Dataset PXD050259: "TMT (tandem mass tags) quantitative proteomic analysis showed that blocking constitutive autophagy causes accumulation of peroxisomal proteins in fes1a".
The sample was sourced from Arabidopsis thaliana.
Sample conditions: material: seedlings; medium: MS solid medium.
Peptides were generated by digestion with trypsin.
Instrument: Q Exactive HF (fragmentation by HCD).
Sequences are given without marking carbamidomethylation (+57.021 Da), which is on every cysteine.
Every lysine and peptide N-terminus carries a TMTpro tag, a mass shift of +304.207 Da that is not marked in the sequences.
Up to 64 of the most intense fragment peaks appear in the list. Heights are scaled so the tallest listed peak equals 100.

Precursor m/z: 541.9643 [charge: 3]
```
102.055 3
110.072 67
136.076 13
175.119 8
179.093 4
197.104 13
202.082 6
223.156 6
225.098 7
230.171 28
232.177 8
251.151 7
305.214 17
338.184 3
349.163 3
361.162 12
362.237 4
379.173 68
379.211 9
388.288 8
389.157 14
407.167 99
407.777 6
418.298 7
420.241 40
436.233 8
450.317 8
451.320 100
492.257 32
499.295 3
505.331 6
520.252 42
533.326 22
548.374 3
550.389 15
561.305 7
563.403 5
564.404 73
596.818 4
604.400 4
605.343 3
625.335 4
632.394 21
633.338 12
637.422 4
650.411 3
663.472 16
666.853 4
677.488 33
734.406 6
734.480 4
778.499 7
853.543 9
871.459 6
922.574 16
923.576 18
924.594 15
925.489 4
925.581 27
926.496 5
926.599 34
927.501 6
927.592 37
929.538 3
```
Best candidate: LSGGDHIHAGTVVG
Confidence: 55%
Runners-up: none found
Fragment ions:
imm. H	110.072
cleaved tag	305.214
b1	418.298
b6^2	436.233
b2	505.331
b8^2	561.305
b9^2	596.818
b10^2	625.335
b11-H2O^2	666.853
b5	734.406
b6	871.459